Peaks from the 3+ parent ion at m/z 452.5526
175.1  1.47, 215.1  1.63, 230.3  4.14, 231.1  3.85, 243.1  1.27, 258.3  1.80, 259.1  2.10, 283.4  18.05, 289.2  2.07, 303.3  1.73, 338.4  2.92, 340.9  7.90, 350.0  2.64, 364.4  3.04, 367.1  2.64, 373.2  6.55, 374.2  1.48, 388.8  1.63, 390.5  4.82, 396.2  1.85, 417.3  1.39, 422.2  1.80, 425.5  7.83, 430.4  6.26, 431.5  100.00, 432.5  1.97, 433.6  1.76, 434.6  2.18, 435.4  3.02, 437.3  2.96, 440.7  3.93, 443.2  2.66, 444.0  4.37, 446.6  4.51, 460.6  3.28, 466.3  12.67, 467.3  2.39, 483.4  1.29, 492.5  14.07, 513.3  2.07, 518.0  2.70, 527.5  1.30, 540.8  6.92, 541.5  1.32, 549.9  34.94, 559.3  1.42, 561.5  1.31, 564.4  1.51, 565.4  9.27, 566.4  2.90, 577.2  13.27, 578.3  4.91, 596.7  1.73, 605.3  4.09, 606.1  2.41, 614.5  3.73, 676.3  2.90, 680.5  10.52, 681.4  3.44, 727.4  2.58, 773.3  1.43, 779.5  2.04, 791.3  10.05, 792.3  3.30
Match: [-17.0265]-QFNGM[+15.9949]VDVYRK
P(correct): 99%
Mass error: +1.5 ppm | Cleavages seen: 6 of 10 | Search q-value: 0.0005 | Neutral mass: 1354.636 Da
Annotation:
283.4	y4(2+)
289.2	b5(2+)
340.9	y5(2+)
373.2	b3
374.2	b3 iso1
390.5	y6(2+)
430.4	b4
466.3	y3
467.3	y3 iso1
492.5	y8(2+)
565.4	y4
566.4	y4 iso1
577.2	b5
578.3	b5 iso1
676.3	b6
680.5	y5
681.4	y5 iso1
779.5	y6
791.3	b7
792.3	b7 iso1

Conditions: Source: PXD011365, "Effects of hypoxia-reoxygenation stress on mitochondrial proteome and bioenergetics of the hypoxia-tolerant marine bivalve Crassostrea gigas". The material is from Magallana gigas. Digest: trypsin. These are CID spectra. Low-resolution MS/MS; allow 0.5 m/z on fragment masses.